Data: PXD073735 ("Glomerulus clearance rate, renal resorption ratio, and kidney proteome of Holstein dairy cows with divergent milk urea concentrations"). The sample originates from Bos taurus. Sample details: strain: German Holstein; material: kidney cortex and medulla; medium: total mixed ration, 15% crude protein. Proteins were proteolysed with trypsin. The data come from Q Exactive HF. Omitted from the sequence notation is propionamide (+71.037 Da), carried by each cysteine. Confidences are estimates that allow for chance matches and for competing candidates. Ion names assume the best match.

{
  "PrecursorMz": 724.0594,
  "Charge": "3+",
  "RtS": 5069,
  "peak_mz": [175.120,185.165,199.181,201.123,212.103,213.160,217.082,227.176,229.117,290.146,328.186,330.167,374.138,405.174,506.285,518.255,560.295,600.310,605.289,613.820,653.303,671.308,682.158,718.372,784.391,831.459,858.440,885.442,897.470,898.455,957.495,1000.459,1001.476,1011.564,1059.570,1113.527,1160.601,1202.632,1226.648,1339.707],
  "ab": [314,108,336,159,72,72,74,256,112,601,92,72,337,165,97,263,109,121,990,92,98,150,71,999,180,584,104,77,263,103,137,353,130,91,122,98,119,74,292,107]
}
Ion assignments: 175.120 (y1); 199.181 (a2); 201.123 (internal SL); 217.082 (internal TD); 227.176 (b2); 229.117 (internal DI); 290.146 (y2); 330.167 (internal ITD); 374.138 (internal PEM(ox)); 405.174 (y3); 518.255 (y4); 600.310 (b5); 605.289 (y5); 671.308 (internal PEM(ox)PSL); 718.372 (y6); 784.391 (b7); 831.459 (y7); 897.470 (b8); 1059.570 (y9); 1226.648 (b11); 1339.707 (b12)
Best match: ILPEM(ox)PSLITDILLSLDDR
Certainty: 0.98
Modified residues: oxidation on M5
Bonds covered: 13 of 18
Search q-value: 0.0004
Measured neutral mass: 2169.156 Da